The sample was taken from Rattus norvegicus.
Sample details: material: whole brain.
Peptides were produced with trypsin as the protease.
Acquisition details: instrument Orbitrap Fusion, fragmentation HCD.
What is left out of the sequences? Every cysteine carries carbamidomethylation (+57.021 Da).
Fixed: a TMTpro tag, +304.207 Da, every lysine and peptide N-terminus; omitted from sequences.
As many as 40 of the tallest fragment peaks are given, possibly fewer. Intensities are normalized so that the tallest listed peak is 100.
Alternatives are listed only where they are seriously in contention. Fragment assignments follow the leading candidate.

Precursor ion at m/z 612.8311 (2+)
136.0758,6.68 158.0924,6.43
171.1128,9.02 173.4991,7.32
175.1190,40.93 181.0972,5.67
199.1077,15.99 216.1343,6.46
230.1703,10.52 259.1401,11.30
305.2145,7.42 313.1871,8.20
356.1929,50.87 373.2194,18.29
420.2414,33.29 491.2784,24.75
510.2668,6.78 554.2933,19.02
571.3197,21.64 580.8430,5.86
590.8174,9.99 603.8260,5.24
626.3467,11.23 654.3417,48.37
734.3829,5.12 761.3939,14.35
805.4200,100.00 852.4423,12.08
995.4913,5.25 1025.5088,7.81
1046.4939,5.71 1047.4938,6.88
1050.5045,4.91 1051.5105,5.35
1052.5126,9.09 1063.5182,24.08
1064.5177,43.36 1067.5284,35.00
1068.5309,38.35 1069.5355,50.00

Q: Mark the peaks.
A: 175.1190: y1, 373.2194: y3, 571.3197: y5, 734.3829: y6, 805.4200: y7, 420.2414: b1, 491.2784: b2, 654.3417: b3, 852.4423: b5, 158.0924: y1-NH3, 259.1401: y2-NH3, 356.1929: y3-NH3, 554.2933: y5-NH3, 626.3467: a3, 603.8260: precursor-H2O^2, 171.1128: int. PT-CO, 181.0972: int. PT-H2O, 199.1077: int. PT, 136.0758: imm(Y), 305.2145: cleaved tag

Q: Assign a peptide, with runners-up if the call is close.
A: {"DAYPTPTR": "99%"}

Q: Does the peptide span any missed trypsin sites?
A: There are none.